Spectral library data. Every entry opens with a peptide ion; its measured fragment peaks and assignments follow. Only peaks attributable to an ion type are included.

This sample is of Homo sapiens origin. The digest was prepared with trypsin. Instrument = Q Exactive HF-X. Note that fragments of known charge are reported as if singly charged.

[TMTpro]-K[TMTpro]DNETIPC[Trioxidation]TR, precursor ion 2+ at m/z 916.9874
158.093 17 y1-NH3
175.119 703 y1
258.156 30 y2-H2O
259.140 15 y2-NH3
276.167 999 y2
305.214 10 whole tag
409.150 20 y3-H2O
427.161 258 y3
506.203 16 y4-H2O
524.214 370 y4
637.298 11 y5
709.522 11 a1
737.518 65 b1
852.545 90 b2
966.588 39 b3
1067.635 34 a4
1095.631 125 b4
1168.684 77 a5
1178.668 137 b5-H2O
1196.679 279 b5
1281.768 121 a6
1291.752 78 b6-H2O
1309.763 151 b6
How sure: 90%

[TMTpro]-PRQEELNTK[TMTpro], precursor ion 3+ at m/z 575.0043
279.688 137 b2++
305.214 332 whole tag
451.320 458 y1
541.342 168 b2-NH3
552.368 325 y2
666.411 298 y3
669.400 209 b3-NH3
798.444 193 b4-NH3
815.470 256 b4
927.486 277 b5-NH3
944.512 908 b5
1029.603 224 a6
1057.595 298 b6
1143.647 119 a7
1171.638 743 b7
1722.998 999 parent
How sure: 99%

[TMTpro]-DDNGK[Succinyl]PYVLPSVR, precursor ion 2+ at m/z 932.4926
175.119 549 y1
274.187 67 y2
305.214 174 whole tag
360.192 235 int. PYV
420.242 314 b1
441.246 352 y4-NH3
458.272 583 y4
473.276 85 int. PYVL
535.269 398 b2
554.329 69 y5-NH3
571.356 302 y5
649.312 130 b3
670.426 103 y6
706.334 160 b4
906.450 192 a5
930.541 424 y8
934.444 999 b5
1158.652 99 y9
1194.557 122 b7
1293.628 158 b8
1312.692 97 y11-NH3
1427.727 74 y12-NH3
How sure: 90%